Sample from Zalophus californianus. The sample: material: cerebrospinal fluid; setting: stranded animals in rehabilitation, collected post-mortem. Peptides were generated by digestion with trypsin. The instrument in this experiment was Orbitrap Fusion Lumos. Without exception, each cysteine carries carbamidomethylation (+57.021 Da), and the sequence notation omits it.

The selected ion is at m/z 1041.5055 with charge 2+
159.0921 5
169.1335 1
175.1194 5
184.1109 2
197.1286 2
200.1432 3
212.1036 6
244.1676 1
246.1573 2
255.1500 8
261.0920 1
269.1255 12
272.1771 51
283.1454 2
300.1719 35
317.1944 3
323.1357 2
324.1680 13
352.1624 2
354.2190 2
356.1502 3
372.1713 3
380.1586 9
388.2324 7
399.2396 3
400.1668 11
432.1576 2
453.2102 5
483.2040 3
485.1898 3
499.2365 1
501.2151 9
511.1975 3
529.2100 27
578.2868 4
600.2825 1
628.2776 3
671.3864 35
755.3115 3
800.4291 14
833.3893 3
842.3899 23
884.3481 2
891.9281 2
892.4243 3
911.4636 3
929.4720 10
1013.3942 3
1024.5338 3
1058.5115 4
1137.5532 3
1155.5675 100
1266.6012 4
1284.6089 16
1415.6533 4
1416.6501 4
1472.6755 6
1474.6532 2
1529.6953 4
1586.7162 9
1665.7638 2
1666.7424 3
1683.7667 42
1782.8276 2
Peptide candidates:
  WIVPGGGMEPEEEPSVAAAR - 0.99
Calculated mass: 2080.9888 Da | Mass error: +3.7 ppm | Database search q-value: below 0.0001 | Protein: diphosphoinositol-polyphosphate diphosphatase (NUDT3, A0A6J2DZ48) | Organism: Zalophus californianus | Observed mass: 2080.996 Da | Order not fixed by the main ion series: W1-I2, P14-V16
Labelled peaks: 175.12 is y1 | 246.16 is y2 | 317.19 is y3 | 388.23 is y4 | 671.39 is y7 | 800.43 is y8 | 929.47 is y9 | 1058.51 is y10 | 1155.57 is y11 | 578.29 is y11++ | 1284.61 is y12 | 1415.65 is y13 | 1472.68 is y14 | 1529.70 is y15 | 1586.72 is y16 | 1683.77 is y17 | 842.39 is y17++ | 1782.83 is y18 | 891.93 is y18++ | 300.17 is b2 | 399.24 is b3 | 911.46 is y9-H2O | 1137.55 is y11-H2O | 1266.60 is y12-H2O | 1665.76 is y17-H2O | 1666.74 is y17-NH3 | 833.39 is y17-H2O++ | 272.18 is a2 | 169.13 is int VP-CO | 197.13 is int VP | 212.10 is int PGG | 261.09 is int ME | 269.13 is int PGGG | 400.17 is int PGGGM | 485.19 is int EPEE | 529.21 is int PGGGME | 159.09 is W immonium | 892.42 is y18++ isotope | 1416.65 is y13 isotope